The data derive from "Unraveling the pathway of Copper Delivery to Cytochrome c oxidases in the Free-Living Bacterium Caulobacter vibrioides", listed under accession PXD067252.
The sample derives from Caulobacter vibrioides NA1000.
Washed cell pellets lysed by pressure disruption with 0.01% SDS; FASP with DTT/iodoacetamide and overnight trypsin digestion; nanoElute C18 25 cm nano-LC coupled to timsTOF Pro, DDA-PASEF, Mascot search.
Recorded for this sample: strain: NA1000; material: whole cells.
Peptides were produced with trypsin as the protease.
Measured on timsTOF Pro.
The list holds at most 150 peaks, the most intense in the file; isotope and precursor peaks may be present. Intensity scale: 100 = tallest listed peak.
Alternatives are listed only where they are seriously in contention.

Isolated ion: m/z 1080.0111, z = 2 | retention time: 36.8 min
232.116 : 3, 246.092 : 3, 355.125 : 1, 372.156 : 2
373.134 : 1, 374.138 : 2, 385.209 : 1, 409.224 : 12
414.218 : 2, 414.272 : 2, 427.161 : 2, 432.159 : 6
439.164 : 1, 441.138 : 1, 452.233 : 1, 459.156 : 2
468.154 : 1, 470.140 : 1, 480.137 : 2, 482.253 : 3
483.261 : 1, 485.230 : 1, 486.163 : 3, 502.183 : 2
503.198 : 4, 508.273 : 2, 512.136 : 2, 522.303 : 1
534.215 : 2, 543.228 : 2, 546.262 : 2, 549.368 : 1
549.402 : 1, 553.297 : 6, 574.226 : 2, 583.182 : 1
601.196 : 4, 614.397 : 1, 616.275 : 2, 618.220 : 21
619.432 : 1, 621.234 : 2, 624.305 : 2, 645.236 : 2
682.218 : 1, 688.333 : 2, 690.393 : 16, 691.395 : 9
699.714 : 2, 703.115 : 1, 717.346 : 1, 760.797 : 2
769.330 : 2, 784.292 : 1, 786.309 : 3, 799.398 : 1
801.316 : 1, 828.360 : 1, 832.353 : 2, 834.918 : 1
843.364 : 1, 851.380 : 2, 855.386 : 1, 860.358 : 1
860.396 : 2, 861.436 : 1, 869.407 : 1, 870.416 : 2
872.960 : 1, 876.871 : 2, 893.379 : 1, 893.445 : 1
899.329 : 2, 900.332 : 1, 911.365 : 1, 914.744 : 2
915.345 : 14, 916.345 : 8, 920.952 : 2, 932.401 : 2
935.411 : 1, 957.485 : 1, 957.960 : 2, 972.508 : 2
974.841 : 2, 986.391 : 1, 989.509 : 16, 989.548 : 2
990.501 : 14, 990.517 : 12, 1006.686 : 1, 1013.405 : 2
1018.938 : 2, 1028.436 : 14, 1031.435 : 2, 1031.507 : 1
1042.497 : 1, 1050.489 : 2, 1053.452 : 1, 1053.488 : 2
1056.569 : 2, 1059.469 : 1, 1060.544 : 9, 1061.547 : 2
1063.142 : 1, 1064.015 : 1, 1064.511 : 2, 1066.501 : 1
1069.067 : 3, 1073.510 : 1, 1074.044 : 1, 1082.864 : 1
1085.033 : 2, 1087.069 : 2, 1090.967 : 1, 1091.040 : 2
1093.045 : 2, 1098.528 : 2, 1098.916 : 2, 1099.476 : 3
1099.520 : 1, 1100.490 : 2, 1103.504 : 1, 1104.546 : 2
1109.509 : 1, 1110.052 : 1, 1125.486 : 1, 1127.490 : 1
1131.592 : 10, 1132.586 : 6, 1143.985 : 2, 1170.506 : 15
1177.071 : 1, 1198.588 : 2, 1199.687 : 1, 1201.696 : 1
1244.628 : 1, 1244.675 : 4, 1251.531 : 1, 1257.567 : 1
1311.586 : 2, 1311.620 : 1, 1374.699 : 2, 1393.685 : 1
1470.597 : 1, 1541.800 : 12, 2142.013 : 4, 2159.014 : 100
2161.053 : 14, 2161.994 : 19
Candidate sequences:
1. MNADADPAEIAAPSDPALYAR | confident, 99%
PTMs: none | Formula: C92H143N25O33S | Theoretical neutral mass: 2158.0001 Da | Mass error: +3.5 ppm | Intensity explained: 58% | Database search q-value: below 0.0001 | Measured neutral mass: 2158.008 Da
Peaks accounted for:
  246.092 b(2)
  372.156 NADA internal
  373.134 ADAD internal
  385.209 AEIA internal
  409.224 y(3)
  432.159 b(4)
  486.163 b(5)-NH3
  503.198 b(5)
  522.303 y(4)
  553.297 PAEIAA internal
  601.196 b(6)-NH3
  618.220 b(6)
  690.393 y(6)
  691.395 y(6) M+1
  786.309 b(8)
  915.345 b(9)
  916.345 b(9) M+1
  957.485 y(19)(2+)
  989.509 y(9)
  990.517 y(9) M+1
  1028.436 b(10)
  1060.544 y(10)
  1061.547 y(10) M+1
  1099.476 b(11)
  1131.592 y(11)
  1132.586 y(11) M+1
  1170.506 b(12)
  1244.675 y(12)
  1541.800 y(15)
  2159.014 parent